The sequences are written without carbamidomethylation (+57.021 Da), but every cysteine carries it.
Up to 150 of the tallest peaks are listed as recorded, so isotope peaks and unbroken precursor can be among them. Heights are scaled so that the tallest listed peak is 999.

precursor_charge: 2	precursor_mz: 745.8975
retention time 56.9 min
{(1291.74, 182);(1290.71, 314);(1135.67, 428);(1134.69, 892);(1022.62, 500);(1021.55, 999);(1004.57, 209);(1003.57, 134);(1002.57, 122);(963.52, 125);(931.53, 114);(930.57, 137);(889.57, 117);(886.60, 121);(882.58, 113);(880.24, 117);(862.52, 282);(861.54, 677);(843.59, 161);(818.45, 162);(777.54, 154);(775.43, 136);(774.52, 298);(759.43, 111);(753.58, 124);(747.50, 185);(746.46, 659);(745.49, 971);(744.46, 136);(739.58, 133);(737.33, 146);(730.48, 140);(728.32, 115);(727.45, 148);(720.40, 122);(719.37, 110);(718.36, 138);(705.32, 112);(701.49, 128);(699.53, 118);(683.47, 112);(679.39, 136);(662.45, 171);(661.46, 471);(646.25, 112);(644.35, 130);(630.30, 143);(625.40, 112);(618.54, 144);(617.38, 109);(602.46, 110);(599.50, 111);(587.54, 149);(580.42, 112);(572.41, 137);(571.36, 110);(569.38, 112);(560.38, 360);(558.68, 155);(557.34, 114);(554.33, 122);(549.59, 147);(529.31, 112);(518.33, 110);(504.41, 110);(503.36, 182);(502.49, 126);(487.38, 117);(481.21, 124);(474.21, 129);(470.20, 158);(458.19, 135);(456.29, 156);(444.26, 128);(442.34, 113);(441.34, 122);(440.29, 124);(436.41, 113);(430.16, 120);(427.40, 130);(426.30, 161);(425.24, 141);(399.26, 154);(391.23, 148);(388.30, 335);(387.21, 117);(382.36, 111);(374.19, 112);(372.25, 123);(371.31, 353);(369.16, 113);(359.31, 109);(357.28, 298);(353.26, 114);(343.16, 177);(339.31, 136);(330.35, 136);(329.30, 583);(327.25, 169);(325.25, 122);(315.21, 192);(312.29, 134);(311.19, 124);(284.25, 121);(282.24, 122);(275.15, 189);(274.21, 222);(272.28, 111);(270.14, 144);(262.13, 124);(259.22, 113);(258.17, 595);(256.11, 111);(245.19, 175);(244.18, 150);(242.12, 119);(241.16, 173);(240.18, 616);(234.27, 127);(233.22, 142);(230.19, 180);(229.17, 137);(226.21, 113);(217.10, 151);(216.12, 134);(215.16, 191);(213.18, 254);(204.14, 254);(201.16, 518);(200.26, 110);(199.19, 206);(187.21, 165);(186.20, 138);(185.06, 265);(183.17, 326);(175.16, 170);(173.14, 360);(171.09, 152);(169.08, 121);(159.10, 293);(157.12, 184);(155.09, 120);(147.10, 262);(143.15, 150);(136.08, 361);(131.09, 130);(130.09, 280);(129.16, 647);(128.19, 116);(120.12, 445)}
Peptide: VTGVLCSLTGDLAGK [near certain]
Monoisotopic mass: 1489.7810 Da
Error: -0.4 ppm
Cleavages seen: 12 of 14
Source protein: Arginine kinase (A0A913WVJ4)
Taxon: Exaiptasia diaphana
Observed mass: 1489.780 Da
Annotation: 129.16 y1-18; 147.10 y1; 173.14 a2; 183.17 b2-18; 187.21 y2-17; 201.16 b2; 204.14 y2; 230.19 a3; 240.18 b3-18; 258.17 b3; 329.30 a4; 339.31 b4-18; 357.28 b4; 371.31 y4-17; 372.25 y4-17 13C; 388.30 y4; 503.36 y5; 560.38 y6; 630.30 b6; 661.46 y7; 662.45 y7 13C; 774.52 y8; 775.43 y8 13C; 861.54 y9; 862.52 y9 13C; 1003.57 y10-18; 1004.57 y10-17; 1021.55 y10; 1022.62 y10 13C; 1134.69 y11; 1135.67 y11 13C; 1290.71 y13; 1291.74 y13 13C

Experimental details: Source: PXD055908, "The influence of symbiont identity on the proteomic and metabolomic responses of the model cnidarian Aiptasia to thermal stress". The sample is from Exaiptasia diaphana. Sample conditions: material: host tissue fraction (symbionts removed). Proteolysis was carried out with trypsin. Note that the data were acquired on Orbitrap Fusion Lumos with HCD fragmentation. Low-resolution MS/MS; allow 0.5 m/z on fragment masses.